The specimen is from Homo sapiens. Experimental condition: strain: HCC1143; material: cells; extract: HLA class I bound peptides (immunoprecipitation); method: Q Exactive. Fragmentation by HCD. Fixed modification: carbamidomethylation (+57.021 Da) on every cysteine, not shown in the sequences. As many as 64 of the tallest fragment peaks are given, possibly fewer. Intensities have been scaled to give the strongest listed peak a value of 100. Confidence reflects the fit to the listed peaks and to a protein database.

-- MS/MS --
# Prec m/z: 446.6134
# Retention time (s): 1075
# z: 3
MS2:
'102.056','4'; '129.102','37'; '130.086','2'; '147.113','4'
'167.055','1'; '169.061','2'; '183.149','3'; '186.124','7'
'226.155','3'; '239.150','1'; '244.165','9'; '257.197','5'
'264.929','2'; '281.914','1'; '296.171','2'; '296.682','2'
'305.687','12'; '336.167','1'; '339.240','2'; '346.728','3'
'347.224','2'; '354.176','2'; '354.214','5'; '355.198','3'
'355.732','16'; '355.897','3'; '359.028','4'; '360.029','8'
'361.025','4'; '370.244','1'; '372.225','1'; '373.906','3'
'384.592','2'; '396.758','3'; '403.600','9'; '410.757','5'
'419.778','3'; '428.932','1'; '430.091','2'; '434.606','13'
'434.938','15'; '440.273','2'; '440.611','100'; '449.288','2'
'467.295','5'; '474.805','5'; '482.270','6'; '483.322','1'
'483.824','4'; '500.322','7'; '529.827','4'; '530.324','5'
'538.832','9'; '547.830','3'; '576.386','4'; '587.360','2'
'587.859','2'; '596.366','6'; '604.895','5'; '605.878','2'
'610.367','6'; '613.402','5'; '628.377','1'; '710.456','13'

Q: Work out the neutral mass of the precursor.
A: Using (m/z − 1.00728) × 3, the mass is 1336.818 Da.

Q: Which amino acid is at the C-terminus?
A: It is lysine (K).

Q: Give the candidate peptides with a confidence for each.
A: EGGKKKPLKQPK
Confidence: near certain
Competing matches: none close

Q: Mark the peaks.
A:
mz,ion
440.611,precursor-H2O+++
129.102,y1-H2O+
355.732,y6++
710.456,y6+
305.687,b6-H2O++
538.832,b10-H2O++
403.600,y11+++
244.165,y2+
500.322,y4+
186.124,int GK
610.367,b6-H2O+
482.270,b5-H2O+
596.366,b11++
613.402,y5+
467.295,int PLKQ
604.895,y11++
410.757,b8-H2O++
354.214,b7-H2O++
474.805,b9-H2O++
257.197,int KK
483.824,y8++
576.386,y10++
147.113,y1+
102.056,a1+
226.155,y2-H2O+
355.198,y3-NH3+
547.830,b10++
419.778,y7++
130.086,y1-NH3+
354.176,b4-H2O+
169.061,b2-H2O+
339.240,int KPL
347.224,y6-NH3++
587.859,b11-NH3++
384.592,y10+++
587.360,b11-H2O++
628.377,b6+
372.225,y3+
370.244,int LKQ